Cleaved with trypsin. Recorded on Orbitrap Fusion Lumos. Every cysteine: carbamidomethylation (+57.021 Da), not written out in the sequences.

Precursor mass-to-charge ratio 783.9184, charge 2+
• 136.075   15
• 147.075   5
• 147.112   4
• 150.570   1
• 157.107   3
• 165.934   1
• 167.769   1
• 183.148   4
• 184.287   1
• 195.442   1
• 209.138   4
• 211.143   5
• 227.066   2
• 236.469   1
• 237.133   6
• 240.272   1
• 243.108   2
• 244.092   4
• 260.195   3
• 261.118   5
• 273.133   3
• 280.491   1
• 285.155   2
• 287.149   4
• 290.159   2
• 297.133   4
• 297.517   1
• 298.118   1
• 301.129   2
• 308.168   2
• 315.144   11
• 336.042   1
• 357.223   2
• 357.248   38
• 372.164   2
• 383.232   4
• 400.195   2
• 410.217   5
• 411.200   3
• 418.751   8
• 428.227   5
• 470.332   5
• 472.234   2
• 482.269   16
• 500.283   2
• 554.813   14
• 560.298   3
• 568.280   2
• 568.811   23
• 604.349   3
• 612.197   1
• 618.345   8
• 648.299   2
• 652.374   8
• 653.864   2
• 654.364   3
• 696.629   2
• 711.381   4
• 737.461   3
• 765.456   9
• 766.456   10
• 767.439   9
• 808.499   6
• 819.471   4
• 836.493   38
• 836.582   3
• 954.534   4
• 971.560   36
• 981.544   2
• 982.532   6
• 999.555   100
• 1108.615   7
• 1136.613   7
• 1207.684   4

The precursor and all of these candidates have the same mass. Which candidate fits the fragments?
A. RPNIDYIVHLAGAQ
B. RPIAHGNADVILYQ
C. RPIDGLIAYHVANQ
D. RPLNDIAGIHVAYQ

RPIDGLIAYHVANQ, choice C. Series b and y, matched ions: 1 for A, 1 for B, 15 for C and 1 for D.

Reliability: secure
Marked peaks: Imm-Y = 136.075; y1 = 147.075; int(PI-CO) = 183.148; int(PI) = 211.143; b2-NH3 = 237.133; y2-H2O = 243.108; y2-NH3 = 244.092; y2 = 261.118; int(YH-CO) = 273.133; int(VAN) = 285.155; int(YH) = 301.129; int(HVA) = 308.168; int(AYH) = 372.164; b7++ = 383.232; int(YHV) = 400.195; b8++ = 418.751; b4 = 482.269; b9++ = 500.283; b10-NH3++ = 560.298; y5 = 568.280; b10++ = 568.811; b11++ = 618.345; b6 = 652.374; b12++ = 653.864; b12++ iso1 = 654.364; a7 = 737.461; b7 = 765.456; a8 = 808.499; b8-NH3 = 819.471; b8 = 836.493; a9 = 971.560; b9-H2O = 981.544; b9-NH3 = 982.532; b9 = 999.555; a10 = 1108.615; b10 = 1136.613